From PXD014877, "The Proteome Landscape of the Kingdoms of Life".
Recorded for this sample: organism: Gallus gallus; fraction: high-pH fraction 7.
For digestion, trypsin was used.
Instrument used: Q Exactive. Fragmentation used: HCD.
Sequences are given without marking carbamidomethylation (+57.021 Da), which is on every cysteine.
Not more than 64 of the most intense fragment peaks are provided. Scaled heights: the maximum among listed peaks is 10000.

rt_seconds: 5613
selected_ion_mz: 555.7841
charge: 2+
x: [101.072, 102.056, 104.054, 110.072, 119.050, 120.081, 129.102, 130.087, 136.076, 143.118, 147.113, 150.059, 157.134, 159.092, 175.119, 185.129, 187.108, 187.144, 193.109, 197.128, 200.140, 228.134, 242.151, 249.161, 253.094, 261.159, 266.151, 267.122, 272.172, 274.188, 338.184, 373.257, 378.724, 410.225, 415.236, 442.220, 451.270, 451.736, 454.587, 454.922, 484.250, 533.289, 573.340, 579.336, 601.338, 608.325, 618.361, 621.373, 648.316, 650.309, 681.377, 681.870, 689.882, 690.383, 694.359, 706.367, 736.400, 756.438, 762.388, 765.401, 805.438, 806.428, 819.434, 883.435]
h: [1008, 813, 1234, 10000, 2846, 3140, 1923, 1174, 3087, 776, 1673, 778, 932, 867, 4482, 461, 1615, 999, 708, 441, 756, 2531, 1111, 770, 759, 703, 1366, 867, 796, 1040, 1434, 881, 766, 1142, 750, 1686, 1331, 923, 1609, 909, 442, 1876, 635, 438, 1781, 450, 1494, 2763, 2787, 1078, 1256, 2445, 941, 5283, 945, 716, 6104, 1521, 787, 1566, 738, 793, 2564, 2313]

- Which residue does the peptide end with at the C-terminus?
  Arginine, symbol R.

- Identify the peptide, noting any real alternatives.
  GGIM[Oxidation]DGLLYR (prob. 0.99)

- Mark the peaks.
  immonium M 104.05; immonium Y 136.08; y1 175.12; a3 200.14; b3 228.13; y2 338.18; y7-CH4SO^2 410.23; y7^2 442.22; y3 451.27; y5 621.37; y6 736.40; y7-CH4SO 819.43; y7 883.44

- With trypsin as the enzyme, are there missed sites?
  No missed sites.

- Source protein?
  Cytochrome c oxidase subunit 7A2, mitochondrial (COX7A2, A0A8V0XIK8, Gallus gallus), residues 51 to 60.

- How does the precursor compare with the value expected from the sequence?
  Against the calculated m/z of 555.7842, the error is -0.3 ppm.

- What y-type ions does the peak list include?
  y1, y2, y3, y5, y6 and y7.